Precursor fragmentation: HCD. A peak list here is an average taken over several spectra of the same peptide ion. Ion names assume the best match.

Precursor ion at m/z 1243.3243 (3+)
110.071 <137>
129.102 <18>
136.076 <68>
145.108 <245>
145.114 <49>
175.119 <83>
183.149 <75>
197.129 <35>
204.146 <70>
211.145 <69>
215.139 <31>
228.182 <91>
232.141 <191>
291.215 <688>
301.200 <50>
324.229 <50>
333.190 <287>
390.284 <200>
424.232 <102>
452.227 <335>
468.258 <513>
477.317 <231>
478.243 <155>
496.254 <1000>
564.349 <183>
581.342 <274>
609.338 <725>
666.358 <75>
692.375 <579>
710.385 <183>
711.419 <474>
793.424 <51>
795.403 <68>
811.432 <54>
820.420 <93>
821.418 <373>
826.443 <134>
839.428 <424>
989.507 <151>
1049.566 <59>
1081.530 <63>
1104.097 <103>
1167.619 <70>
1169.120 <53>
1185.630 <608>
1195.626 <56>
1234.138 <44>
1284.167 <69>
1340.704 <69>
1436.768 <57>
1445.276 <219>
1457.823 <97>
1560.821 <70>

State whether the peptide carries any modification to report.
Yes, report an iTRAQ 4-plex tag on the N-terminus, an iTRAQ 4-plex tag on K19 and an iTRAQ 4-plex tag on K28.

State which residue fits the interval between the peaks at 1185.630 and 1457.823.
gap=272.193; residue=lysine (K) with an iTRAQ 4-plex tag; residue mass=272.197

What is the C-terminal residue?
Lysine [K].

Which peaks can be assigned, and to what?
- 110.071: immonium H
- 136.076: immonium Y
- 145.108: tag ion
- 183.149: internal-PI-CO
- 197.129: internal-PV
- 204.146: a1
- 211.145: internal-PI
- 215.139: internal-LT
- 232.141: b1
- 291.215: y1
- 324.229: internal-PIL
- 333.190: b2
- 390.284: y2
- 468.258: a3
- 477.317: y3
- 478.243: b3-H2O
- 496.254: b3
- 564.349: y4
- 581.342: a4
- 609.338: b4
- 692.375: b5-H2O
- 710.385: b5
- 711.419: y5
- 811.432: a6
- 821.418: b6-H2O
- 826.443: y6
- 839.428: b6
- 989.507: y7
- 1049.566: b8
- 1104.097: y16 2+
- 1167.619: y9-H2O
- 1185.630: y9
- 1436.768: y22-NH3 2+
- 1445.276: y22 2+
- 1457.823: y10

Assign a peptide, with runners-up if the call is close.
(+144.10)-STYLTEPILTEEHFNLTHK(+144.10)PVYDFSSVK(+144.10), confident, 99%